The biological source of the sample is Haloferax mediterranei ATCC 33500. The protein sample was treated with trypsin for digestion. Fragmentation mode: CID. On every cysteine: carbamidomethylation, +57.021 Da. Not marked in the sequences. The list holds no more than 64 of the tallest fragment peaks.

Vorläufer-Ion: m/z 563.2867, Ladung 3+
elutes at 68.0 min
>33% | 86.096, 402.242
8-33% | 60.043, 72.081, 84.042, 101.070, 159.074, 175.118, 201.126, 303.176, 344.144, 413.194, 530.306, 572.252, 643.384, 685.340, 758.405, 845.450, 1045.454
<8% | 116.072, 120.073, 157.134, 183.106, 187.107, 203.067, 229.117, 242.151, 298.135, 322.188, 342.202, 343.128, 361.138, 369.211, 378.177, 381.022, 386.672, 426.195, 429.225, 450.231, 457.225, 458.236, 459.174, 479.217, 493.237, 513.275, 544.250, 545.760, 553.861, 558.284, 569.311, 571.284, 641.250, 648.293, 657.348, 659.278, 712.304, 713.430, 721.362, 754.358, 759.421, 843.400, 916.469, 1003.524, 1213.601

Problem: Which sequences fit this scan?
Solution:
#1 LDDLDLSASDLQVQR (confidence 0.99)

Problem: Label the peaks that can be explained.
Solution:
175.118	y1
303.176	y2
402.242	y3
530.306	y4
643.384	y5
758.405	y6
845.450	y7
916.469	y8
1003.524	y9
229.117	b2
344.144	b3
457.225	b4
572.252	b5
685.340	b6
843.400	b8
1045.454	b10
513.275	y4-NH3
450.231	y8-NH3^2
1213.601	y11-H2O
721.362	y13-H2O^2
754.358	b7-H2O
201.126	a2
159.074	internal-SA
342.202	internal-LDL
60.043	immonium S
72.081	immonium V
86.096	immonium L/I
101.070	immonium Q